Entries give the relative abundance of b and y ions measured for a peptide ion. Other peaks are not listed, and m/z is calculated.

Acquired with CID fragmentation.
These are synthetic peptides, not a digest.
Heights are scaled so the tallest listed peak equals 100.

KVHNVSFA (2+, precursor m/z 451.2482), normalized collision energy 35
228.171 <2> [b2]
237.123 <19> [y2]
289.674 <1> [b5 2+]
324.155 <11> [y3]
333.190 <6> [b6 2+]
365.230 <15> [b3]
406.724 <100> [b7 2+]
423.224 <4> [y4]
479.272 <3> [b4]
537.267 <7> [y5]
578.341 <18> [b5]
665.373 <20> [b6]
674.326 <6> [y6]
773.394 <2> [y7]
812.441 <3> [b7]

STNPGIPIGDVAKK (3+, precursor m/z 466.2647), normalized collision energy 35
189.087 <9> [b2]
303.130 <2> [b3]
414.253 <8> [y8 2+]
445.313 <2> [y4]
457.204 <3> [b5]
499.306 <4> [y10 2+]
547.832 <38> [y11 2+]
570.288 <1> [b6]
604.854 <100> [y12 2+]
617.362 <3> [y6]
655.377 <2> [y13 2+]
827.499 <3> [y8]

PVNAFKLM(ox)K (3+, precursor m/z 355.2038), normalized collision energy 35
147.113 <5> [y1]
197.128 <14> [b2]
268.167 <7> [y4 2+]
294.148 <7> [y2]
311.171 <36> [b3]
329.190 <2> [b6 2+]
341.701 <10> [y5 2+]
377.220 <10> [y6 2+]
382.208 <21> [b4]
385.732 <5> [b7 2+]
407.232 <31> [y3]
434.241 <71> [y7 2+]
459.249 <5> [b8 2+]
483.776 <100> [y8 2+]
529.277 <7> [b5]
535.327 <14> [y4]
657.372 <5> [b6]
682.396 <7> [y5]
753.433 <2> [y6]

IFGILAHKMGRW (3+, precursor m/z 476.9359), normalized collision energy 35
205.097 <2> [y1]
261.160 <8> [b2]
418.220 <4> [y3]
431.265 <2> [b4]
440.774 <1> [b8 2+]
443.229 <3> [y7 2+]
499.771 <6> [y8 2+]
549.260 <2> [y4]
556.313 <4> [y9 2+]
584.824 <100> [y10 2+]
612.855 <2> [b11 2+]
658.358 <28> [y11 2+]

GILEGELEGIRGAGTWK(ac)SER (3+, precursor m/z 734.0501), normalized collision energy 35
284.197 <7> [b3]
304.162 <2> [y2]
374.193 <3> [y5 2+]
391.194 <7> [y3]
413.239 <10> [b4]
424.717 <2> [y6 2+]
453.227 <4> [y7 2+]
470.261 <2> [b5]
488.746 <1> [y8 2+]
517.257 <4> [y9 2+]
561.299 <12> [y4]
584.322 <27> [b11 2+]
595.307 <29> [y10 2+]
599.304 <8> [b6]
612.833 <9> [b12 2+]
648.351 <30> [b13 2+]
651.849 <10> [y11 2+]
676.862 <6> [b14 2+]
680.360 <42> [y12 2+]
712.388 <12> [b7]
727.386 <2> [b15 2+]
744.881 <31> [y13 2+]
747.378 <12> [y5]
801.423 <30> [y14 2+]
820.426 <9> [b16 2+]
841.430 <14> [b8]
848.426 <6> [y6]
865.945 <6> [y15 2+]
894.455 <100> [y16 2+]
898.452 <6> [b9]
905.448 <36> [y7]
948.994 <6> [b18 2+]
958.977 <91> [y17 2+]
976.485 <3> [y8]
1011.536 <12> [b10]
1013.516 <11> [b19 2+]
1015.519 <67> [y18 2+]
1033.506 <17> [y9]
1167.637 <2> [b11]
1224.658 <2> [b12]
1295.695 <2> [b13]
1352.717 <1> [b14]

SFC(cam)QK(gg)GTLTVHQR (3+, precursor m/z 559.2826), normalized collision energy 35
175.119 <1> [y1]
220.622 <4> [y3 2+]
235.108 <5> [b2]
270.156 <2> [y4 2+]
303.178 <8> [y2]
320.680 <5> [y5 2+]
377.222 <7> [y6 2+]
383.171 <1> [b5 2+]
395.138 <3> [b3]
427.746 <3> [y7 2+]
440.236 <19> [y3]
456.257 <16> [y8 2+]
462.206 <4> [b7 2+]
518.748 <4> [b8 2+]
523.197 <5> [b4]
539.305 <13> [y4]
577.325 <9> [y9 2+]
618.806 <2> [b10 2+]
640.353 <18> [y5]
641.355 <15> [y10 2+]
687.335 <5> [b11 2+]
721.370 <100> [y11 2+]
751.364 <2> [b12 2+]
753.437 <4> [y6]
765.335 <7> [b5]
911.506 <1> [y8]
923.404 <2> [b7]
1036.488 <1> [b8]

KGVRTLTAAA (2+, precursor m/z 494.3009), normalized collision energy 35
161.092 <2> [y2]
328.216 <2> [b6 2+]
333.177 <1> [y4]
378.740 <4> [b7 2+]
414.259 <30> [b8 2+]
430.253 <1> [y9 2+]
441.293 <17> [b4]
446.261 <4> [y5]
449.777 <100> [b9 2+]
655.425 <6> [b6]
703.410 <1> [y7]
756.473 <2> [b7]
802.478 <2> [y8]
827.510 <9> [b8]
859.500 <20> [y9]
898.547 <1> [b9]

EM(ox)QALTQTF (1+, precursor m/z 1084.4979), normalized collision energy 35
395.193 <2> [y3]
405.144 <7> [b3]
476.181 <13> [b4]
496.240 <7> [y4]
589.265 <63> [b5]
609.324 <12> [y5]
680.361 <8> [y6]
690.313 <53> [b6]
808.420 <25> [y7]
818.371 <83> [b7]
919.419 <100> [b8]

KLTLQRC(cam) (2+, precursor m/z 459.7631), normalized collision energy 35
179.048 <12> [y1]
228.663 <1> [b4 2+]
242.186 <9> [b2]
335.150 <5> [y2]
339.174 <1> [y5 2+]
343.234 <4> [b3]
370.742 <13> [b6 2+]
395.716 <3> [y6 2+]
463.208 <1> [y3]
576.292 <20> [y4]
584.377 <3> [b5]
677.340 <100> [y5]
740.478 <4> [b6]
790.424 <67> [y6]